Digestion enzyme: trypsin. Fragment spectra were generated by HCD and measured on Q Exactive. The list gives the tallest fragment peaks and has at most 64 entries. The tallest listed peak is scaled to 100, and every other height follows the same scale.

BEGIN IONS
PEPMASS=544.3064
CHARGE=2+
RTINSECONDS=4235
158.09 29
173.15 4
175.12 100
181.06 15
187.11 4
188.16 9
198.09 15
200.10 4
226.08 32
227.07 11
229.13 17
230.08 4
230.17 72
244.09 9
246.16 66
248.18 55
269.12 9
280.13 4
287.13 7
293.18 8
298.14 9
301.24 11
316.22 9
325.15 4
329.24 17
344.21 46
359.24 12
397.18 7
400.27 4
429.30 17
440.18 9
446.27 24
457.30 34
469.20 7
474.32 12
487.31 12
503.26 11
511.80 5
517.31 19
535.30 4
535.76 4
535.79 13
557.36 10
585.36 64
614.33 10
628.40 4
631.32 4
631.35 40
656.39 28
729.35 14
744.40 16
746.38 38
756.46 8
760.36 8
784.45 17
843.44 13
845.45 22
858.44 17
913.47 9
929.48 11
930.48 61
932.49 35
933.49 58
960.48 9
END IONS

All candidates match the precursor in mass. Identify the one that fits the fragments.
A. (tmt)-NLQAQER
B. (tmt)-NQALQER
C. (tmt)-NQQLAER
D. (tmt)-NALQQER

Option A.

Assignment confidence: high
Peak labels: 158.09 = y1-NH3, 175.12 = y1, 230.17 = tag ion, 287.13 = y2-NH3, 316.22 = a1, 344.21 = b1, 429.30 = a2, 457.30 = b2, 503.26 = y4, 535.30 = precursor-H2O²⁺, 535.79 = precursor-NH3²⁺, 557.36 = a3, 585.36 = b3, 628.40 = a4, 631.32 = y5, 656.39 = b4, 744.40 = y6, 756.46 = a5, 784.45 = b5